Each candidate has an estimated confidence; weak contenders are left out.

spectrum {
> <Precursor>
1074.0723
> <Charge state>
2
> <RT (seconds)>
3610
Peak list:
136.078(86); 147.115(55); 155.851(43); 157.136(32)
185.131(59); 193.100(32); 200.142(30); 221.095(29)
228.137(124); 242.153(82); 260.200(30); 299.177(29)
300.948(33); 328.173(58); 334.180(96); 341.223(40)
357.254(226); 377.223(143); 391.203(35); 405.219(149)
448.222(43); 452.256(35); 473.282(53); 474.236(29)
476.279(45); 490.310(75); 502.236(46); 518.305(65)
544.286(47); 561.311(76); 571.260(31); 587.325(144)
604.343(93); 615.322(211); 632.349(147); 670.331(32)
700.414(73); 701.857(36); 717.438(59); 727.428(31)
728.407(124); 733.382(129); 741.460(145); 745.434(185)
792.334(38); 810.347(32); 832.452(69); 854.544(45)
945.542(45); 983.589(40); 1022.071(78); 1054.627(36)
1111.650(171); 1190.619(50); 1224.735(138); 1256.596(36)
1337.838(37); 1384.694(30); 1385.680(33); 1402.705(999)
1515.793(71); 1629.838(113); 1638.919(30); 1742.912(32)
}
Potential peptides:
#1 ALGYLNIPDNMLVEQSEIK (very strong, 99%)
PTMs: none
Calculated mass: 2146.0980 Da
Precursor error: +14.9 ppm
Share of listed intensity explained: 69%
Backbone bonds with an ion: 14 of 18
Stretches of unproven order: A1-L2, P8-D9, N10-M11, S16-E17
What each peak is:
147.115	y1
260.200	y2
476.279	y4
604.343	y5
733.382	y6
832.452	y7
945.542	y8
1190.619	y10
1402.705	y12
701.857	y12 2+
1515.793	y13
1629.838	y14
1742.912	y15
185.131	b2
242.153	b3
405.219	b4
518.305	b5
632.349	b6
745.434	b7
1384.694	y12-H2O
1385.680	y12-NH3
615.322	b6-NH3
727.428	b7-H2O
728.407	b7-NH3
157.136	a2
377.223	a4
490.310	a5
717.438	a7
193.100	internal-GY-CO
200.142	internal-LN-CO
221.095	internal-GY
228.137	internal-LN
334.180	internal-LGY
341.223	internal-LNI
391.203	internal-YLN
448.222	internal-GYLN
571.260	internal-PDNML
670.331	internal-PDNMLV
136.078	Y immonium
Probable co-eluting peptide: ITMYGNEILGAELPSTVPLK, charge 2, m/z 1073.59; its peaks: y3 357.254, y7 741.460, y8 854.544, y9 983.589, y10 1054.627, y11 1111.650, y12 1224.735

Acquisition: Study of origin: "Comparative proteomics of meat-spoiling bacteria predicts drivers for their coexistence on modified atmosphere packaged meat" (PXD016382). Experimental condition: material: bacterial cells; medium: meat simulation medium; time: exponential growth phase. The enzyme used for digestion was trypsin. Fragmentation: HCD; instrument: Q Exactive HF-X.